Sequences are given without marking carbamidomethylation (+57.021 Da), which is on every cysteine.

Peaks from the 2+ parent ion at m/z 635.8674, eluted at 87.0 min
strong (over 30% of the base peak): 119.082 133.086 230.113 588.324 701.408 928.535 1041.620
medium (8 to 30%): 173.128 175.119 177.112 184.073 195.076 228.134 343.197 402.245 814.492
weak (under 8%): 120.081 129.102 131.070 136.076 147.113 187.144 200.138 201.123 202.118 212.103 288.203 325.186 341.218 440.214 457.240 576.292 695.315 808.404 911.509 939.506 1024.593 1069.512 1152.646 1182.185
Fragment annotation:
175.119  y1
288.203  y2
402.245  y3
588.324  y4
701.408  y5
814.492  y6
928.535  y7
1041.620  y8
230.113  b2
343.197  b3
457.240  b4
911.509  y7-NH3
1024.593  y8-NH3
1152.646  y9-NH3
212.103  b2-H2O
325.186  b3-H2O
440.214  b4-NH3
202.118  a2
200.138  int. IN-CO
228.134  int. IN
341.218  int. INL
Rank 1: TQINLLWNLR, probability 99%
Modifications: none
Elemental formula: C58H95N17O15
Matched intensity: 68%
Cleavages seen: 8 of 9
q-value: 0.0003
Organism: Phaffia rhodozyma
Neutral mass: 1269.720 Da
Stretches of unproven order: T1-Q2

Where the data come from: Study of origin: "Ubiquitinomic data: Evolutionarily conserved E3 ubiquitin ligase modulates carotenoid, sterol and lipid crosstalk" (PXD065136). The biological material was derived from Phaffia rhodozyma. Conditions of this sample: strain: CBS 6938; material: cells; time: 12 h culture; extract: K-ε-GG ubiquitin remnant peptide enrichment. The digest was prepared with trypsin. MS2 spectra: HCD, acquired on Q Exactive HF-X.